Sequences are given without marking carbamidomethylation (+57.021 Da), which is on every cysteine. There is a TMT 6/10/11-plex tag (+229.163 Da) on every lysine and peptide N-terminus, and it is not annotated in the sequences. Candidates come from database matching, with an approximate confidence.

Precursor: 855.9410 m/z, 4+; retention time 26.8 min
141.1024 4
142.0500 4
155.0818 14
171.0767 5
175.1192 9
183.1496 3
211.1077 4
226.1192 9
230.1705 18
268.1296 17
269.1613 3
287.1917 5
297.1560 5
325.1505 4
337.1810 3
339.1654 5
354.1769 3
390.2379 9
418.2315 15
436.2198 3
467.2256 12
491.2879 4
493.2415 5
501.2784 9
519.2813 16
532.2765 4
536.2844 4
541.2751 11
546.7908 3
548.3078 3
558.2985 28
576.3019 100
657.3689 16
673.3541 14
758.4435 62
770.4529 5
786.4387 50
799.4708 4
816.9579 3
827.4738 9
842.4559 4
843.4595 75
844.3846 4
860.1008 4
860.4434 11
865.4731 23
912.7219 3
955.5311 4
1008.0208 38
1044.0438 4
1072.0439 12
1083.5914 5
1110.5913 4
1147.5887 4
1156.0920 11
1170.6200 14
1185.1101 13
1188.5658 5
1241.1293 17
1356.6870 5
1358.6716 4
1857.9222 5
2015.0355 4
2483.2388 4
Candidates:
1. GMTGPIGPP(+15.99)GP(+15.99)AGAP(+15.99)GDKGESGAQGLVGPTGAR (25%)
2. anything else (75%)
Measured neutral mass: 3419.735 Da
Peak identities:
175.1192,y1
501.2784,y5
558.2985,y6
657.3689,y7
770.4529,y8
827.4738,y9
955.5311,y10
1083.5914,y12
1170.6200,y13
1356.6870,y15
1156.0920,y23^2+
1241.1293,y25^2+
860.1008,y26^3+
287.1917,b1
418.2315,b2
519.2813,b3
576.3019,b4
673.3541,b5
786.4387,b6
843.4595,b7
1110.5913,b10
541.2751,y6-NH3
1147.5887,y23-NH3^2+
390.2379,a2
491.2879,a3
548.3078,a4
758.4435,a6
155.0818,int(GP)
171.0767,int(P(+15.99)G)
211.1077,int(PP(+15.99))
268.1296,int(GPP(+15.99))
325.1505,int(GPP(+15.99)G)
230.1705,intact tag

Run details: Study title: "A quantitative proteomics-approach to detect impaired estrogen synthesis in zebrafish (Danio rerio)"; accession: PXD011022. Source species: Danio rerio. Recorded for this sample: material: testis; time: 21 days exposure. Digestion of the proteins employed trypsin. MS instrument: Q Exactive.